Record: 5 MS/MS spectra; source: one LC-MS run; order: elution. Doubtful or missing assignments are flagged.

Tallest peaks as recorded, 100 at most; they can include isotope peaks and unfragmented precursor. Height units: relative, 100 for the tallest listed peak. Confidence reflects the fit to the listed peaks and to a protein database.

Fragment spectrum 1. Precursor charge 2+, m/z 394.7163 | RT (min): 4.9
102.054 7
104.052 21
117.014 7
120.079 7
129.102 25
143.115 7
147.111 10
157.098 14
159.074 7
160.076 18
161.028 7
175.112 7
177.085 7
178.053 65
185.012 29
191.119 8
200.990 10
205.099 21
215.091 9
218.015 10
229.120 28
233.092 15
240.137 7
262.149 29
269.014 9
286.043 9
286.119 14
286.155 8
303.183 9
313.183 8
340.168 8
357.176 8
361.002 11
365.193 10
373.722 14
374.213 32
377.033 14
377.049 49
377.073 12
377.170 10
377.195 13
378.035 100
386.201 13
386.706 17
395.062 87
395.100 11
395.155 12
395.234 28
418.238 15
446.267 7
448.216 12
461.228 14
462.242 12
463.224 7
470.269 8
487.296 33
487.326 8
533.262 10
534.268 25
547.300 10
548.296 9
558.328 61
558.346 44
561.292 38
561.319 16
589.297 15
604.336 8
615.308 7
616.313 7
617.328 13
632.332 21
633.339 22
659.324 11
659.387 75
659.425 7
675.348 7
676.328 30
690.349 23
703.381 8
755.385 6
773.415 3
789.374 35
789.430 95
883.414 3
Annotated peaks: no assignments
Rank 1: not identified

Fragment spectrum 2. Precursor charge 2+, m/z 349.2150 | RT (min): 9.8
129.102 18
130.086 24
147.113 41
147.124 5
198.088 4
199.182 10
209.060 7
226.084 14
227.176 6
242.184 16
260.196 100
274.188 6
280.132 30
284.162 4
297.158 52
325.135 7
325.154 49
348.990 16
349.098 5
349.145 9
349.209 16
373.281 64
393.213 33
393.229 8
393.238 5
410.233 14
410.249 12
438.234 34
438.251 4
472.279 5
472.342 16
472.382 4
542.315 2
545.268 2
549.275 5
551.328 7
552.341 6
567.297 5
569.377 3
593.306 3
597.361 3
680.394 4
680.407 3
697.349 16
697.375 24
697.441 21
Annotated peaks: no assignments
Rank 1: none found

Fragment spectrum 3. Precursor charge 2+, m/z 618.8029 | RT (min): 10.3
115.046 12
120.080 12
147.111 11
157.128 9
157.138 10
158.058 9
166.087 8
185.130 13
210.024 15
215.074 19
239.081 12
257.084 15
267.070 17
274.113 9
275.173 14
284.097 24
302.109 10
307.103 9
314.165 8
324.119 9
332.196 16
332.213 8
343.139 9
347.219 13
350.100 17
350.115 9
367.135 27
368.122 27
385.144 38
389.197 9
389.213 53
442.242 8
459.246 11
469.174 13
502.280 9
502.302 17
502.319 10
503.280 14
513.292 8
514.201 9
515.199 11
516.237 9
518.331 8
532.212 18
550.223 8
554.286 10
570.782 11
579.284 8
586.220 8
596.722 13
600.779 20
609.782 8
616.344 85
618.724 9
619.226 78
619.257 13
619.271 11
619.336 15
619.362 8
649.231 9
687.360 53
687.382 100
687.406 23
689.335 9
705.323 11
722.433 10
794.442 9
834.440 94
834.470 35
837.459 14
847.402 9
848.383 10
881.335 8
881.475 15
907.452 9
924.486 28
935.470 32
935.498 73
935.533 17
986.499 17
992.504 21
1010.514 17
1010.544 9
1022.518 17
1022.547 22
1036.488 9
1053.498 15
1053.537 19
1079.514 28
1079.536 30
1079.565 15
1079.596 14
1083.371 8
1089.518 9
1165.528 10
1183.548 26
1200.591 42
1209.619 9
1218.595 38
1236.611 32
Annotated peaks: no assignments
Rank 1: unknown

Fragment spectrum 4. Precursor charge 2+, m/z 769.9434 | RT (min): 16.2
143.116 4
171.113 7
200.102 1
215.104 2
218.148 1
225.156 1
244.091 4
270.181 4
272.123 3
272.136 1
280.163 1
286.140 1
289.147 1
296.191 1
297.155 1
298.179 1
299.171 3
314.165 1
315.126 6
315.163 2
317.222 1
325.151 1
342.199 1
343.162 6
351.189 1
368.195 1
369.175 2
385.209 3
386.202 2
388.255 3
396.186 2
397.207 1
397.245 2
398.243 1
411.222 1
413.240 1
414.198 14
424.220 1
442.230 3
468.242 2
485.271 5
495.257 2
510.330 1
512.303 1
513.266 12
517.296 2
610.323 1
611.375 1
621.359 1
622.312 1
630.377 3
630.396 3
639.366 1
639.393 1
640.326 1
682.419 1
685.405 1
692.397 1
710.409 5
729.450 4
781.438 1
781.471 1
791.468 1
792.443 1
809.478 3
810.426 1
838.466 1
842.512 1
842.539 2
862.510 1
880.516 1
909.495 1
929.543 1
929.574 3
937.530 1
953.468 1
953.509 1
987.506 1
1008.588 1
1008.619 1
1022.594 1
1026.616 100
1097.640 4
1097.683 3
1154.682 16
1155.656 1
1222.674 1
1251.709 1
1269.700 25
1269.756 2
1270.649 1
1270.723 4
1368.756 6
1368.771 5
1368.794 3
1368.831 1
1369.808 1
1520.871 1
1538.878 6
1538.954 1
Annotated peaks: no assignments
Rank 1: no peptide assigned

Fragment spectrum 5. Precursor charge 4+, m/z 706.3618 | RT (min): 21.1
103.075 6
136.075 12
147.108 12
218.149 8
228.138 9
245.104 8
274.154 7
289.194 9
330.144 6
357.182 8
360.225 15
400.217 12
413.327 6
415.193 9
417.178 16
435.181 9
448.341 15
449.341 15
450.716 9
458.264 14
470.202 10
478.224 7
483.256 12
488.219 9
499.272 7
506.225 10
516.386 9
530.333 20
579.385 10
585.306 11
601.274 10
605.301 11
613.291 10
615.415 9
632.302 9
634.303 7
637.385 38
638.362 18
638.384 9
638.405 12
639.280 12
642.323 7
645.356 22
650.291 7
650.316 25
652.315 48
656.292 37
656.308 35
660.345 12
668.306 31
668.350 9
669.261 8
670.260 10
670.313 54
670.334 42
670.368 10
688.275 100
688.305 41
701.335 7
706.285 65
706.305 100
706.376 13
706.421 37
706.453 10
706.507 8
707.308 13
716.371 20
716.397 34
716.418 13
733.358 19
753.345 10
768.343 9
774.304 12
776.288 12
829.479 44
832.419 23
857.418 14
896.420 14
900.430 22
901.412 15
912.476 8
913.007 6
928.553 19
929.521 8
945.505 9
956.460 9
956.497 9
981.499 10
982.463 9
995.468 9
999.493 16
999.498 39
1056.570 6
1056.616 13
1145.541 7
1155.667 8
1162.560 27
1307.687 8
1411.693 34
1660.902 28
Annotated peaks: no assignments
Rank 1: not identified

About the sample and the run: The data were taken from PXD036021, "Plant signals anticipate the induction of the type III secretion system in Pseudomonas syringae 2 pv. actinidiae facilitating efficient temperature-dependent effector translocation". Source species: Pseudomonas syringae. Secretome of Pseudomonas syringae pv. actinidiae biovar 3 was compared after 24 h in hrp-inducing minimal medium with or without kiwifruit or tomato leaf extract. The study asks how plant signals and temperature affect type III secretion and protein secretion. Protease: trypsin. Measurements were performed with TripleTOF 5600 as the instrument.